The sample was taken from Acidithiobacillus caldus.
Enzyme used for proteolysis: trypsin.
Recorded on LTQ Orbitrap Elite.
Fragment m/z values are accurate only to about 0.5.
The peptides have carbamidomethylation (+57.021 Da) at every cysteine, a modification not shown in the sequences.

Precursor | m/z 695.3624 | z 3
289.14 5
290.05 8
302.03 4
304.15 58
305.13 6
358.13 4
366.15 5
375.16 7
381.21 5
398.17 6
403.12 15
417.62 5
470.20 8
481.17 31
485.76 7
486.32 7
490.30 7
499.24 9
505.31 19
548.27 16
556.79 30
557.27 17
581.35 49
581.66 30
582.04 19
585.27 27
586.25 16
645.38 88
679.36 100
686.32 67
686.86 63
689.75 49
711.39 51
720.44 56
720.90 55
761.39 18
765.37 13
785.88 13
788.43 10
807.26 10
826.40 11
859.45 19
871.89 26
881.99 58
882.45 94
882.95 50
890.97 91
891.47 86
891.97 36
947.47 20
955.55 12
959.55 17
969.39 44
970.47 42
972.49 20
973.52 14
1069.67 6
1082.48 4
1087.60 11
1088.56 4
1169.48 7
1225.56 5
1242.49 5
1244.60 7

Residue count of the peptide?
The peptide is 17 residues long.

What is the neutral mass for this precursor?
2083.065 Da, where the mass equals 3 times (m/z − 1.00728).

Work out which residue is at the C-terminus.
R, arginine.

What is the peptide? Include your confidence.
1. QVDRVENRDIVDVLEER, confident

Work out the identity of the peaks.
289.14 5 ?
290.05 8 ?
302.03 4 ?
304.15 58 y2
305.13 6 ?
358.13 4 ?
366.15 5 ?
375.16 7 ?
381.21 5 ?
398.17 6 ?
403.12 15 ?
417.62 5 ?
470.20 8 ?
481.17 31 ?
485.76 7 ?
486.32 7 ?
490.30 7 ?
499.24 9 b4 or b8^2
505.31 19 ?
548.27 16 ?
556.79 30 b9^2
557.27 17 ?
581.35 49 ?
581.66 30 y14^3
582.04 19 ?
585.27 27 ?
586.25 16 ?
645.38 88 y5
679.36 100 y11^2
686.32 67 ?
686.86 63 ?
689.75 49 parent-H2O^3
711.39 51 b12-H2O^2
720.44 56 b12^2
720.90 55 ?
761.39 18 b13-NH3^2 or b13-H2O^2
765.37 13 ?
785.88 13 ?
788.43 10 ?
807.26 10 ?
826.40 11 b14^2
859.45 19 y7
871.89 26 y14^2
881.99 58 b15-H2O^2
882.45 94 ?
882.95 50 ?
890.97 91 b15^2
891.47 86 ?
891.97 36 ?
947.47 20 ?
955.55 12 b16^2
959.55 17 ?
969.39 44 ?
970.47 42 ?
972.49 20 y8
973.52 14 y8+i
1069.67 6 ?
1082.48 4 ?
1087.60 11 y9
1088.56 4 y9+i
1169.48 7 ?
1225.56 5 b10
1242.49 5 ?
1244.60 7 ?

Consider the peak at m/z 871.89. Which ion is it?
m/z 871.89 is due to y14^2, that is, the last 14 residues (RVENRDIVDVLEER), charge 2+.

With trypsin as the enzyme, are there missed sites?
2, located after R4 and R8.